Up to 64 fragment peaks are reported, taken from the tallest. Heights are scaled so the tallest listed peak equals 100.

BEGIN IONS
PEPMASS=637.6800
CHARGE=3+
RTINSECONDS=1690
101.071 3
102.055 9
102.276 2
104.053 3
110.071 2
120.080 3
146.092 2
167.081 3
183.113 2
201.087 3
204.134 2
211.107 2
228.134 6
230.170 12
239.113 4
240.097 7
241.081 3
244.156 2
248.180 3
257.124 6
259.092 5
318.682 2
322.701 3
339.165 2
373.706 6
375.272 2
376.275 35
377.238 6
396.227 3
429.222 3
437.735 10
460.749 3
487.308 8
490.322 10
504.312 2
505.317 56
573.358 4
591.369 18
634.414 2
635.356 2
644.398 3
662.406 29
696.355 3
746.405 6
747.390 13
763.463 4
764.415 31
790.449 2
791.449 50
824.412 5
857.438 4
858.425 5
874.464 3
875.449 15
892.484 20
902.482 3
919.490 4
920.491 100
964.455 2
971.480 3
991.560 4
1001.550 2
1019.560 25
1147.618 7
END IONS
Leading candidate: (tmt)-FLTAEEVQQMEK(tmt)
Est. probability: 0.99
Calculated mass: 1910.0225 Da; Error: -2.3 ppm; Bond coverage: 11 of 11; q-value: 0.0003; From protein: Transcriptional activator HAP2 (CTHT_0003560, G0RZN2); Location: 247-258; Organism: Chaetomium thermophilum
Peaks accounted for:
m/z 920.49: b6
m/z 505.32: y2
m/z 791.45: b5
m/z 376.28: y1
m/z 764.42: y4
m/z 662.41: b4
m/z 1019.56: b7
m/z 591.37: b3
m/z 875.45: y5-NH3
m/z 747.39: y4-NH3
m/z 230.17: whole tag
m/z 490.32: b2
m/z 437.74: y5-H2O²⁺
m/z 102.06: imm E
m/z 487.31: y2-H2O
m/z 1147.62: b8
m/z 373.71: y4-H2O²⁺
m/z 746.41: y4-H2O
m/z 228.13: VQ internal
m/z 377.24: b1
m/z 257.12: QQ internal
m/z 259.09: EE internal
m/z 573.36: b3-H2O
m/z 991.56: a7
m/z 644.40: b4-H2O
m/z 101.07: imm Q
m/z 120.08: imm F
m/z 201.09: AE internal
m/z 241.08: EE-H2O internal
m/z 902.48: b6-H2O
m/z 104.05: imm M
m/z 874.46: y5-H2O
m/z 318.68: y3²⁺
m/z 634.41: a4
m/z 244.16: y2-H2O²⁺
m/z 1001.55: b7-H2O

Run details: The sample is from Thermochaetoides thermophila. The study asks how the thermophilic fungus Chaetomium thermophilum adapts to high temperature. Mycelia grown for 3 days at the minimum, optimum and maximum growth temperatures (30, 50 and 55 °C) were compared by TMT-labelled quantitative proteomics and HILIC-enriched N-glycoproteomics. Enzyme: trypsin. Instrument: Q Exactive Plus, HCD.